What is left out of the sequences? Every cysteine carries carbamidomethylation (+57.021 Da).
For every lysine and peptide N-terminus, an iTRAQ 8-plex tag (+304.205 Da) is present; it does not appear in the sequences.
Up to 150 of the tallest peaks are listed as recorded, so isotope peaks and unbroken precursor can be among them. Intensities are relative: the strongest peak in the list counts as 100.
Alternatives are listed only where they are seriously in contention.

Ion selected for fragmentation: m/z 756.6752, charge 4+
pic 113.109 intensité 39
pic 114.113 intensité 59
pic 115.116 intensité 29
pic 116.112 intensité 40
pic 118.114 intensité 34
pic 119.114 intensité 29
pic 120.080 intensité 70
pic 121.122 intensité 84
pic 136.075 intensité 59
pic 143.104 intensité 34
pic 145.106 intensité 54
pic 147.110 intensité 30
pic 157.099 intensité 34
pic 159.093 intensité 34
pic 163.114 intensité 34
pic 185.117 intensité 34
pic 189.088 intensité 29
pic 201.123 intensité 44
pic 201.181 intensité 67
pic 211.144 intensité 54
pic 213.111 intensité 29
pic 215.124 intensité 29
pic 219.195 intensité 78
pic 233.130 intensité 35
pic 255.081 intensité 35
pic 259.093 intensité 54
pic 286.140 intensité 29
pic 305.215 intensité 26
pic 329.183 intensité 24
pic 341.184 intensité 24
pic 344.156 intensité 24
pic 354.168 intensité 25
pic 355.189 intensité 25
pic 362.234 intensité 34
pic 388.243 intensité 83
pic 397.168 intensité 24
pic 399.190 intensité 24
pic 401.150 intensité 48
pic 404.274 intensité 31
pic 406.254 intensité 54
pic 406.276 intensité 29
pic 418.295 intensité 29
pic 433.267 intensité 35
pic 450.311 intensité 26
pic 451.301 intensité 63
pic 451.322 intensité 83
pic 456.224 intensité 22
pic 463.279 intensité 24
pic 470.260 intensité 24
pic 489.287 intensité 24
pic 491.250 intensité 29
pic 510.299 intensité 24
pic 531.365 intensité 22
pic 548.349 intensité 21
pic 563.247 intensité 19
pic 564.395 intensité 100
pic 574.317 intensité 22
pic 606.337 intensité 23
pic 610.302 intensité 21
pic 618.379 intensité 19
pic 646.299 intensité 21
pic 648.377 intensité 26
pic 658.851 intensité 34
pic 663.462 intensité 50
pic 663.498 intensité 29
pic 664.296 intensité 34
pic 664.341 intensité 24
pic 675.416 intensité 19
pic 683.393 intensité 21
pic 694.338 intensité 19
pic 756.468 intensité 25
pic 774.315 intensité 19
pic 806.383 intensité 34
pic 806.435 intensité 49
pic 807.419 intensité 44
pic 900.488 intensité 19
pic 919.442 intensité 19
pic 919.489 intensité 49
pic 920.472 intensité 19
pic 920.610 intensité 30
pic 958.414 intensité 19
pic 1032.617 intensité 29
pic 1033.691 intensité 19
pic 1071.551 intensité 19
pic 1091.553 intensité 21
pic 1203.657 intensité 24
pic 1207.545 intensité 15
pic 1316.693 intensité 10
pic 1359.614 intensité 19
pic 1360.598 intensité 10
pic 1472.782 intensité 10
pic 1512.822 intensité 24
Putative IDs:
1. TPMGDLLGNLSSLSATQLGSIVIK - 0.90
Modified residues: only the fixed ones | Elemental formula: C119[13C]14H231N33[15N]2O41S | Mass error: -15.9 ppm | Explained intensity: 25% | Observed mass: 3022.672 Da | Order not fixed by the main ion series: P2-L6, L7-N9, S11-Q17, G19-I21
Peak identities: 564.395 = y2; 121.122 = reporter ion; 451.322 = y1; 114.113 = reporter ion; 406.254 = b1; 663.462 = y3; 919.489 = b6; 116.112 = reporter ion; 113.109 = reporter ion; 118.114 = reporter ion; 920.610 = y6; 115.116 = reporter ion; 119.114 = reporter ion; 305.215 = cleaved tag; 1203.657 = b9; 1033.691 = y7; 1316.693 = b10; 1472.782 = b12-H2O

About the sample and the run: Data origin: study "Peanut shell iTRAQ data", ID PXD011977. Sample: Arachis hypogaea. Protein digestion was performed with trypsin. Data were collected on TripleTOF 5600.